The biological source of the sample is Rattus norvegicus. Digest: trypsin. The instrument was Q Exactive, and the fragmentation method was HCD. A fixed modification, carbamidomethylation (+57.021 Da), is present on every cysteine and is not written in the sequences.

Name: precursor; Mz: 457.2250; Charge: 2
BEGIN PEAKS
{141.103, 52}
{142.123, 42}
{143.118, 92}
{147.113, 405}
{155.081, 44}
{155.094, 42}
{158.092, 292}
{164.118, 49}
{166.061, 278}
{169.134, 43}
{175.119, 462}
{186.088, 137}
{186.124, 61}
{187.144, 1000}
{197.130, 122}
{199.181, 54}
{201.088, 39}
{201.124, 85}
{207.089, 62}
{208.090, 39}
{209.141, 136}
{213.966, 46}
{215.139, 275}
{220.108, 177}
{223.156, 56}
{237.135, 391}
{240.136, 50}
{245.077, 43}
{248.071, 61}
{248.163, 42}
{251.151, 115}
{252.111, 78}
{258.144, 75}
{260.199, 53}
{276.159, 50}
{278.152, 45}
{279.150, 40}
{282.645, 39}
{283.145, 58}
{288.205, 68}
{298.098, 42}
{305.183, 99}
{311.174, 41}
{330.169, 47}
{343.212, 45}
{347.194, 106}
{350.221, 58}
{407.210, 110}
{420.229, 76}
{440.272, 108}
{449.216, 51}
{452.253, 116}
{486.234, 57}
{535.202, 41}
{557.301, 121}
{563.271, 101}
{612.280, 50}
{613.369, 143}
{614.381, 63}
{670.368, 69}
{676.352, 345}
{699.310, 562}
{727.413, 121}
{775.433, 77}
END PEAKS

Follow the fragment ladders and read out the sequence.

The neutral mass of the precursor (m/z 457.2250, 2+) is 912.435 Da.

Starting from water plus a proton (19.018), the y series reads from the C-terminus:
y1 147.113: +128.095 = K
y2 248.163: +101.050 = T
y3 305.183: +57.020 = G
y4 452.253: +147.070 = F
y5 612.280: +160.027 = C(+57.02)
y6 699.310: +87.030 = S
From the final y ion to the whole peptide (MH+): 214.13 = a gap that may be L/I + T (this step gives no order)

From these steps alone: <214.13>SCFGTK.

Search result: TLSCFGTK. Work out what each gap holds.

214.13: TL, 214.132 by calculation
Peptide mass: 912.438 Da (calculated).

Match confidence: 0.99
Interpreted peaks: 187.144 [a2], 699.310 [y6], 147.113 [y1], 215.139 [b2], 197.130 [b2-H2O], 452.253 [y4], 305.183 [y3], 612.280 [y5], 248.163 [y2]